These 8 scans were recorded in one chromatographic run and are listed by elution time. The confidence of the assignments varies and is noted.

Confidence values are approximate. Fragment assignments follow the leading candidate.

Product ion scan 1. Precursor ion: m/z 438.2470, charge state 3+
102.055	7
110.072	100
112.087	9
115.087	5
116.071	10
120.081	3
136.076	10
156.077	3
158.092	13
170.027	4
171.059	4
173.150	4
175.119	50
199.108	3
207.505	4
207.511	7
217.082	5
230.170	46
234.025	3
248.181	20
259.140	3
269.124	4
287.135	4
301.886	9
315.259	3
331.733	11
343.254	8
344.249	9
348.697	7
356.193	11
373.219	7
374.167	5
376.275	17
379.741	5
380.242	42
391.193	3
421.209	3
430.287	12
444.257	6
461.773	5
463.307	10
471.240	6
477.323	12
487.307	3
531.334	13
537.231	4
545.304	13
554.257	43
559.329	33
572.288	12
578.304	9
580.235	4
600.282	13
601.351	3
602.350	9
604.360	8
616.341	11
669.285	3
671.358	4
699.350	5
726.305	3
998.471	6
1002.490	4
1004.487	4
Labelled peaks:
- 175.12: y1+
- 391.19: y3+
- 554.26: y4+
- 669.29: y5+
- 726.31: y6+
- 380.24: b3++
- 461.77: b4++
- 158.09: y1-NH3+
- 287.14: y2-NH3+
- 374.17: y3-NH3+
- 537.23: y4-NH3+
- 102.06: E immonium
- 112.09: R-NH3 immonium
- 136.08: Y immonium
- 230.17: intact tag
Ranked matches: {"(tmt)-K(tmt)GN(deam)YSER": "very high, 99%"}
Calculated mass: 1311.7189 Da
Bonds covered: 5 of 6

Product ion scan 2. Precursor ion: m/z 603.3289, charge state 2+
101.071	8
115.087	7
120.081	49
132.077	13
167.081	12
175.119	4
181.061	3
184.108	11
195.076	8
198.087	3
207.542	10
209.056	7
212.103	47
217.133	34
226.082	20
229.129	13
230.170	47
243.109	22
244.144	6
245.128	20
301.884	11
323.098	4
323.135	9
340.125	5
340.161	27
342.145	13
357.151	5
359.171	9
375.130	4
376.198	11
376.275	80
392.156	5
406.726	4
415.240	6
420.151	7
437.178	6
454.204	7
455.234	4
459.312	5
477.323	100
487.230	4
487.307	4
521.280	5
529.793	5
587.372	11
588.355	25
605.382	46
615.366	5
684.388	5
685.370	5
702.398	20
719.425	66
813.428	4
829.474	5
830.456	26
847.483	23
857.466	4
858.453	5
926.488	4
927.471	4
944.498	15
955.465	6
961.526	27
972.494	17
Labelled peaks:
- 376.28: y1+
- 477.32: y2+
- 605.38: y3+
- 719.43: y4+
- 847.48: y5+
- 961.53: y6+
- 529.79: y7++
- 245.13: b2+
- 359.17: b3+
- 487.23: b4+
- 459.31: y2-H2O+
- 587.37: y3-H2O+
- 588.36: y3-NH3+
- 702.40: y4-NH3+
- 829.47: y5-H2O+
- 830.46: y5-NH3+
- 415.24: y5-H2O++
- 944.50: y6-NH3+
- 521.28: y7-NH3++
- 342.15: b3-NH3+
- 217.13: a2+
- 184.11: int. PN-CO
- 212.10: int. PN
- 243.11: int. NQ
- 340.16: int. PNQ
- 357.15: int. NQN
- 454.20: int. PNQN
- 101.07: Q immonium
- 120.08: F immonium
- 230.17: intact tag
Ranked matches: {"FPNQNQTK(tmt)": "very high, 99%"}
Calculated mass: 1204.6403 Da
Bonds covered: 7 of 7

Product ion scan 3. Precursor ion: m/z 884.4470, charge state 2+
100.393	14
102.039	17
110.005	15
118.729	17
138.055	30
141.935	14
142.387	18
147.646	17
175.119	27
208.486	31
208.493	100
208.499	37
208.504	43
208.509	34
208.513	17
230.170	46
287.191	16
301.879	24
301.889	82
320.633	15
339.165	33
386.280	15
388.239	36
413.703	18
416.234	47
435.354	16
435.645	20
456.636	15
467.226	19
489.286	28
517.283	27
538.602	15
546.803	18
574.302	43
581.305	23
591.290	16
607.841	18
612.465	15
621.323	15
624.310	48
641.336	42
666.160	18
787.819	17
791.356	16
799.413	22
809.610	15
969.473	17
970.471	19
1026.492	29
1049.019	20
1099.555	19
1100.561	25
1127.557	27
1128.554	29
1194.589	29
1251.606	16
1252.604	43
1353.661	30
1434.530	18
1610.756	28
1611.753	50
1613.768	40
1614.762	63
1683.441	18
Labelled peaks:
- 175.12: y1+
- 641.34: y7+
- 969.47: y11+
- 1026.49: y12+
- 1194.59: y14+
- 1251.61: y15+
- 287.19: b1+
- 416.23: b2+
- 517.28: b3+
- 574.30: b4+
- 799.41: b7+
- 1127.56: b11+
- 624.31: y7-NH3+
- 388.24: a2+
- 489.29: a3+
- 1099.56: a11+
- 339.17: int. PAGP(ox)
- 467.23: int. P(ox)GPAGA
- 230.17: intact tag
- 970.47: y11+ 13C
- 1100.56: a11+ 13C
- 1128.55: b11+ 13C
Ranked matches: {"(tmt)-GETGPAGP(ox)SGAP(ox)GPAGAR": "very low, 35%"}

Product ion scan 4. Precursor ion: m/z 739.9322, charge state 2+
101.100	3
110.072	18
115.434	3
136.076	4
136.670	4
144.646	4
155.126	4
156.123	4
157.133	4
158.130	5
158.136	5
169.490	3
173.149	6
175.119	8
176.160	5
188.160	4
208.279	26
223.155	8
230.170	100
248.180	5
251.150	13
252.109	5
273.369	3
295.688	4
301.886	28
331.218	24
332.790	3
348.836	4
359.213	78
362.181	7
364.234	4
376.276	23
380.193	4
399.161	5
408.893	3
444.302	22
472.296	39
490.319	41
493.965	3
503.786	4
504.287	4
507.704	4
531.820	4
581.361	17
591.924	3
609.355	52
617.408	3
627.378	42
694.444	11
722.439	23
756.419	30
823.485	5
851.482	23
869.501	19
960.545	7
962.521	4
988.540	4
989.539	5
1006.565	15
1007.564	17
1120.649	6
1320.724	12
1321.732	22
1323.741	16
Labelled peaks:
- 376.28: y1+
- 490.32: y2+
- 627.38: y3+
- 756.42: y4+
- 869.50: y5+
- 1006.57: y6+
- 503.79: y6++
- 359.21: b1+
- 472.30: b2+
- 609.36: b3+
- 722.44: b4+
- 851.48: b5+
- 988.54: b6+
- 989.54: y6-NH3+
- 331.22: a1+
- 444.30: a2+
- 581.36: a3+
- 694.44: a4+
- 823.49: a5+
- 960.55: a6+
- 223.16: int. IH-CO
- 251.15: int. IH
- 252.11: int. HN
- 362.18: int. HLE-H2O
- 364.23: int. IHL
- 380.19: int. HLE
- 110.07: H immonium
- 230.17: intact tag
- 504.29: y6++ 13C
- 1007.56: y6+ 13C
Ranked matches: {"(tmt)-EIHLEHNK(tmt) via the M+1 peak": "very high, 99%"}
Calculated mass: 1476.8455 Da
Bonds covered: 7 of 7

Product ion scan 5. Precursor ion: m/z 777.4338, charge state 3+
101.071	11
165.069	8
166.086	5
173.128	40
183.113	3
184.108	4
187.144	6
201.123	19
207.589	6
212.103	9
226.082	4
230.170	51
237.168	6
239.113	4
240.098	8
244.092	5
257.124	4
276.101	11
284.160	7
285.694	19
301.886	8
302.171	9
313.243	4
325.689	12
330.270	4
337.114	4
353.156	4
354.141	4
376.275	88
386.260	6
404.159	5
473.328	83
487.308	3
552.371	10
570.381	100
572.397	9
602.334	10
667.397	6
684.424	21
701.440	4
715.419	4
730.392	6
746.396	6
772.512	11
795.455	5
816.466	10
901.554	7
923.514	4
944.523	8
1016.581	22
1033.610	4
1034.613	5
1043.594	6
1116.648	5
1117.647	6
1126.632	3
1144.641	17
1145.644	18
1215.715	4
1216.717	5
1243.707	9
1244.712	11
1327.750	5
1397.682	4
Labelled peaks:
- 376.28: y1+
- 473.33: y2+
- 237.17: y2++
- 570.38: y3+
- 285.69: y3++
- 684.42: y4+
- 201.12: b2+
- 302.17: b3+
- 772.51: b5+
- 901.55: b6+
- 1016.58: b7+
- 1144.64: b8+
- 1243.71: b9+
- 552.37: y3-H2O+
- 667.40: y4-NH3+
- 795.46: y5-NH3+
- 923.51: y6-NH3+
- 183.11: b2-H2O+
- 284.16: b3-H2O+
- 1126.63: b8-H2O+
- 173.13: a2+
- 1116.65: a8+
- 1215.72: a9+
- 184.11: int. NP-CO
- 212.10: int. NP
- 244.09: int. DQ
- 257.12: int. QQ
- 276.10: int. M(ox)Q
- 404.16: int. M(ox)QQ
- 487.31: int. K(tmt)E
- 572.40: int. TIK(tmt)
- 602.33: int. K(tmt)ED
- 701.44: int. TIK(tmt)E
- 715.42: int. IK(tmt)ED
- 730.39: int. K(tmt)EDQ
- 101.07: Q immonium
- 230.17: intact tag
- 1117.65: a8+ 13C
- 1145.64: b8+ 13C
- 1216.72: a9+ 13C
- 1244.71: b9+ 13C
Ranked matches: {"TVTIK(tmt)EDQVM(ox)QQNPPK(tmt)": "very high, 99%"}
Calculated mass: 2329.2717 Da
Bonds covered: 11 of 15

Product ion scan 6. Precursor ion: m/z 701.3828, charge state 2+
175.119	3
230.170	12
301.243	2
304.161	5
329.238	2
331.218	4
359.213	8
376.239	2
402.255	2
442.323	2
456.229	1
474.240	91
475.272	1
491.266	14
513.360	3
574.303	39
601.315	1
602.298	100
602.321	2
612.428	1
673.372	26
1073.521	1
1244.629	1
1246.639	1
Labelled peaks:
- 175.12: y1+
- 304.16: y2+
- 1073.52: y9+
- 329.24: b1+
- 442.32: b2+
- 513.36: b3+
- 612.43: b4+
- 301.24: a1+
- 230.17: intact tag
Ranked matches: {"(tmt)-VLAVNQEN(deam)ER": "low, 50%", "(tmt)-VLAVN(deam)QENER": "very low, 25%", "(tmt)-VLAVNQ(deam)ENER": "very low, 10%"}
Positional isomers that this scan does not fully resolve.

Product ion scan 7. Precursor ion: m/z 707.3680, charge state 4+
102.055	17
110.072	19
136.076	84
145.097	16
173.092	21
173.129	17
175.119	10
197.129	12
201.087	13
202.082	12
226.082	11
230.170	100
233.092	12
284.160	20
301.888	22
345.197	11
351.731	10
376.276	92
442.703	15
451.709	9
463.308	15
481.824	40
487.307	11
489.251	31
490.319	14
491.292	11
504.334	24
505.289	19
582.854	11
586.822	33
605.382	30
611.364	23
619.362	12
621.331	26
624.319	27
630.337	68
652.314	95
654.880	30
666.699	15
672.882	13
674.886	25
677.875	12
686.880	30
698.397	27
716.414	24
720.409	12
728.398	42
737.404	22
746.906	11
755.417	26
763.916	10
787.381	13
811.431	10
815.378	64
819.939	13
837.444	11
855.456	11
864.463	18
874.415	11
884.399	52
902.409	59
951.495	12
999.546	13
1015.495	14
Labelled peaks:
- 376.28: y1+
- 504.33: y2+
- 605.38: y3+
- 720.41: y4+
- 864.46: y6+
- 951.50: y7+
- 351.73: b2++
- 505.29: b5++
- 586.82: b6++
- 630.34: b7++
- 686.88: b8++
- 737.40: b9++
- 837.44: b11++
- 487.31: y2-NH3+
- 621.33: b7-H2O++
- 677.88: b8-H2O++
- 728.40: b9-H2O++
- 763.92: b10-H2O++
- 102.06: E immonium
- 136.08: Y immonium
- 230.17: intact tag
Ranked matches: {"(tmt)-K(tmt)DSGYYSLTAENSSGSDTQK(tmt) via the M+1 peak": "very high, 99%"}
Calculated mass: 2824.4335 Da
Bonds covered: 13 of 19

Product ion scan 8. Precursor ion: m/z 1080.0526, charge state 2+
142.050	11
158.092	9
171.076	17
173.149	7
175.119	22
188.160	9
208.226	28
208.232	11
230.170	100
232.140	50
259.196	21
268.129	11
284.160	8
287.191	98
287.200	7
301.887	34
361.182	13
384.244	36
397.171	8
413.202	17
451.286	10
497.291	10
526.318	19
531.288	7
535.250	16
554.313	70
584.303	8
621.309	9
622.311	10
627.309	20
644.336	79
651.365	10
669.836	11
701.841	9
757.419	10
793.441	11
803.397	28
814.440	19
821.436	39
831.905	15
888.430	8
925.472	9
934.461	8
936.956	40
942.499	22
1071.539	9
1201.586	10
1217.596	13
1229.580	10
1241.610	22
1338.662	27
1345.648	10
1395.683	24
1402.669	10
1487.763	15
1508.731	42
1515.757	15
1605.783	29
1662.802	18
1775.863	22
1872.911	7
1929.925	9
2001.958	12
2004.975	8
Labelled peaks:
- 175.12: y1+
- 232.14: y2+
- 361.18: y3+
- 531.29: y5+
- 644.34: y6+
- 757.42: y7+
- 814.44: y8+
- 942.50: y9+
- 1071.54: y10+
- 1241.61: y12+
- 621.31: y12++
- 1338.66: y13+
- 669.84: y13++
- 1395.68: y14+
- 1508.73: y15+
- 1605.78: y16+
- 803.40: y16++
- 1662.80: y17+
- 831.91: y17++
- 1775.86: y18+
- 888.43: y18++
- 1872.91: y19+
- 936.96: y19++
- 287.19: b1+
- 384.24: b2+
- 497.29: b3+
- 554.31: b4+
- 651.37: b5+
- 821.44: b7+
- 1217.60: b11+
- 1345.65: b12+
- 1402.67: b13+
- 1515.76: b14+
- 158.09: y1-NH3+
- 627.31: y6-NH3+
- 925.47: y9-NH3+
- 259.20: a1+
- 526.32: a4+
- 793.44: a7+
- 1487.76: a14+
- 171.08: int. P(ox)G
- 268.13: int. PP(ox)G
- 284.16: int. GLP(ox)
- 397.17: int. PP(ox)GE
- 413.20: int. P(ox)GIE
- 535.25: int. PP(ox)GPP(ox)G
- 230.17: intact tag
Ranked matches: {"(tmt)-GPP(ox)GPP(ox)GPP(ox)GEQGLP(ox)GIEGR": "moderate, 75%"}

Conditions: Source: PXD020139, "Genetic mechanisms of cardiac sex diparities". Sample from Mus musculus. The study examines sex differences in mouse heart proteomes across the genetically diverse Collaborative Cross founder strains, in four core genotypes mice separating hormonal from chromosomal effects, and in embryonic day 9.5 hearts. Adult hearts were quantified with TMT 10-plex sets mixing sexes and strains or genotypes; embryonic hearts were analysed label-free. The sample: material: heart; mixed conditions: sexes and strains or genotypes in one TMT set; fraction: 3. Digestion: trypsin. Setup: Q Exactive HF, HCD.